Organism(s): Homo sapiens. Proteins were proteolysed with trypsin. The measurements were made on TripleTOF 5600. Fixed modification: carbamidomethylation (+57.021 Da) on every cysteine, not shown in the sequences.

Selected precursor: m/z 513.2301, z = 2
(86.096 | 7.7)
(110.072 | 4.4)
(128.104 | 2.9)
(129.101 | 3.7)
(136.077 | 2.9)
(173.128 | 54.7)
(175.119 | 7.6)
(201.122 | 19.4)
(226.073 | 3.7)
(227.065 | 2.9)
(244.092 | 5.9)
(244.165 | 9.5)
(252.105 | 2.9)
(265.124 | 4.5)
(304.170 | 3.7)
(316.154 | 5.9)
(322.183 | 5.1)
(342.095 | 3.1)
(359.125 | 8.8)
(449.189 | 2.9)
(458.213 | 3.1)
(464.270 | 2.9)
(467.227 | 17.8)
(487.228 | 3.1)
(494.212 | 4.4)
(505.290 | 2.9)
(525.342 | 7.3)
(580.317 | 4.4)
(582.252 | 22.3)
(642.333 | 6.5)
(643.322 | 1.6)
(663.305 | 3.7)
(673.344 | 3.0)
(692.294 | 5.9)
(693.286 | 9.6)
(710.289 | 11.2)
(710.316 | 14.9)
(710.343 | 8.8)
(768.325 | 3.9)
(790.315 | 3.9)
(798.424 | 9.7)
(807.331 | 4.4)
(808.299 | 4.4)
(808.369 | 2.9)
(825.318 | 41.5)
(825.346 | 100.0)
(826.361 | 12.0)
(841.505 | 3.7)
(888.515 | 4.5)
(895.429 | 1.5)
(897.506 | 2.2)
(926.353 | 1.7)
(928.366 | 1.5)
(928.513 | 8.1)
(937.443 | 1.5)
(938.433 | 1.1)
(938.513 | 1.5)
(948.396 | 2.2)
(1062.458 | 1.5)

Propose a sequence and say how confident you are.
* SIDQDYER | 99%

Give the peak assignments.
175.119 y1 | 304.170 y2 | 467.227 y3 | 582.252 y4 | 710.316 y5 | 825.346 y6 | 938.433 y7 | 201.122 b2 | 316.154 b3 | 692.294 y5-H2O | 693.286 y5-NH3 | 807.331 y6-H2O | 808.299 y6-NH3 | 173.128 a2 | 244.092 internal-DQ | 359.125 internal-DQD | 86.096 immonium L/I | 136.077 immonium Y